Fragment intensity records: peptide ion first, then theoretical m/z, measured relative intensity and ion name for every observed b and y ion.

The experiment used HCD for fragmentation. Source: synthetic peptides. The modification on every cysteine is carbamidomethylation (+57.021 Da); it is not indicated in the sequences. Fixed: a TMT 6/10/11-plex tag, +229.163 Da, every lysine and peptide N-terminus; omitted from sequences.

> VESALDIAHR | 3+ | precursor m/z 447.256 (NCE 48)
<pre>
156.593[8%] y(2)++
175.119[87%] y(1)
192.111[5%] y(3)++
312.178[19%] y(2)
329.239[68%] b(1)
383.215[41%] y(3)
458.281[100%] b(2)
496.299[22%] y(4)
545.313[90%] b(3)
611.326[15%] y(5)
616.350[26%] b(4)
844.461[4%] b(6)
</pre>

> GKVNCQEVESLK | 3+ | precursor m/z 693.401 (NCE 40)
<pre>
287.192[7%] b(1)
322.728[13%] b(2)++
372.263[9%] b(3)++
376.276[70%] y(1)
429.284[25%] b(4)++
489.360[26%] y(2)
509.299[24%] b(5)++
531.306[1%] y(7)++
573.329[52%] b(6)++
576.392[58%] y(3)
637.850[100%] b(7)++
644.450[12%] b(2)
687.384[32%] b(8)++
705.434[51%] y(4)
743.518[6%] b(3)
751.906[25%] b(9)++
795.422[10%] b(10)++
804.503[31%] y(5)
851.964[2%] b(11)++
857.561[12%] b(4)
896.506[1%] y(11)++
933.545[16%] y(6)
1017.592[4%] b(5)
1061.604[5%] y(7)
1145.650[5%] b(6)
1221.635[5%] y(8)
1274.693[9%] b(7)
1335.678[5%] y(9)
1373.761[3%] b(8)
1434.746[3%] y(10)
1502.804[3%] b(9)
1589.836[1%] b(10)
</pre>

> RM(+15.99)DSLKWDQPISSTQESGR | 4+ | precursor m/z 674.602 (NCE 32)
<pre>
175.119[5%] y(1)
232.140[2%] y(2)
288.640[1%] y(5)++
319.172[12%] y(3)
324.670[27%] b(3)++
339.164[2%] y(6)++
368.186[1%] b(4)++
448.215[12%] y(4)
464.600[1%] b(7)+++
502.943[100%] b(8)+++
531.265[14%] y(10)++
545.629[46%] b(9)+++
576.274[15%] y(5)
577.980[36%] b(10)+++
603.357[2%] b(6)++
615.675[41%] b(11)+++
644.685[12%] b(12)+++
648.334[2%] b(3)
654.348[19%] y(15)+++
673.696[4%] b(13)+++
677.321[14%] y(6)
696.397[1%] b(7)++
707.379[5%] b(14)+++
750.065[4%] b(15)+++
753.911[20%] b(8)++
764.353[22%] y(7)
793.079[4%] b(16)+++
817.940[22%] b(9)++
841.097[2%] b(18)+++
848.450[1%] b(5)
851.385[90%] y(8)
923.008[2%] b(11)++
924.476[1%] y(14)++
964.469[11%] y(9)
1024.534[12%] y(16)++
1061.522[19%] y(10)
1189.581[19%] y(11)
</pre>

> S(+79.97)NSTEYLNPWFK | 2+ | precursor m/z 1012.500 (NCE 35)
<pre>
376.276[56%] y(1)
397.169[14%] b(1)
511.211[3%] b(2)
523.344[44%] y(2)
598.244[2%] b(3)
709.423[11%] y(3)
806.476[100%] y(4)
828.334[8%] b(5)
920.519[28%] y(5)
991.397[9%] b(6)
1033.603[12%] y(6)
1104.481[6%] b(7)
1196.667[11%] y(7)
1218.524[14%] b(8)
1325.709[5%] y(8)
1426.757[3%] y(9)
1513.789[2%] y(10)
1627.832[2%] y(11)
</pre>